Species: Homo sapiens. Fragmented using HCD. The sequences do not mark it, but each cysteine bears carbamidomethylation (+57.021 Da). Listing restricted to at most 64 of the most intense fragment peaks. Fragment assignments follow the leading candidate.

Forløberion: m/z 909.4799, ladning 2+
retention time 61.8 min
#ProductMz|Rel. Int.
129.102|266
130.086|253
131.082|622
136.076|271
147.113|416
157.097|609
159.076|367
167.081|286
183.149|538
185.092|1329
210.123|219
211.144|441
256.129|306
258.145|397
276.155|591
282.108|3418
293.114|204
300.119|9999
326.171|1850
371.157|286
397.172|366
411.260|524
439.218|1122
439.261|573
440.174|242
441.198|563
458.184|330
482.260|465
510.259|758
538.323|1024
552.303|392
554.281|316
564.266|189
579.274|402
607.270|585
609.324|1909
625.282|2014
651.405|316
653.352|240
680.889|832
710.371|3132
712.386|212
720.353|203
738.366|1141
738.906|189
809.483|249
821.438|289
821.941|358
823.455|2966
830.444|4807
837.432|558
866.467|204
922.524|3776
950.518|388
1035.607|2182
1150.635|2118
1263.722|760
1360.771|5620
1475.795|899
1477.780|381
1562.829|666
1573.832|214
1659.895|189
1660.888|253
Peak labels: {"y1-H2O": 129.102, "y1-NH3": 130.086, "a2": 131.082, "imm Y": 136.076, "y1": 147.113, "internal PS-CO": 157.097, "b2": 159.076, "internal PS-H2O": 167.081, "internal PL-CO": 183.149, "internal PS": 185.092, "internal PL": 211.144, "b3": 256.129, "y2-H2O": 258.145, "y2": 276.155, "internal PSD-H2O": 282.108, "internal YE": 293.114, "internal PSD": 300.119, "internal DPL": 326.171, "internal APSD": 371.157, "internal PSDP": 397.172, "y3": 439.218, "b5-H2O": 440.174, "internal DPLD": 441.198, "b5": 458.184, "internal PLDIV": 538.323, "y4": 552.303, "y5": 609.324, "internal PSDPLD": 625.282, "internal PLDIVI": 651.405, "y12(2+)": 680.889, "y6": 710.371, "y15-H2O(2+)": 821.438, "y15-H2O(2+) iso1": 821.941, "y7": 823.455, "y15(2+)": 830.444, "y8": 922.524, "y9": 1035.607, "y10": 1150.635, "y11": 1263.722, "y12": 1360.771, "y13": 1475.795, "y14": 1562.829, "y15": 1659.895, "y15 iso1": 1660.888}
Proposed sequence: SAPSDPLDIVITGLYEK
How sure: 0.99
Other contenders: none close
Mods: none; Error: -0.3 ppm; Matched intensity: 88%; Bond coverage: 15 of 16; Observed mass: 1816.945 Da; Order not shown by the fragments: S1-A2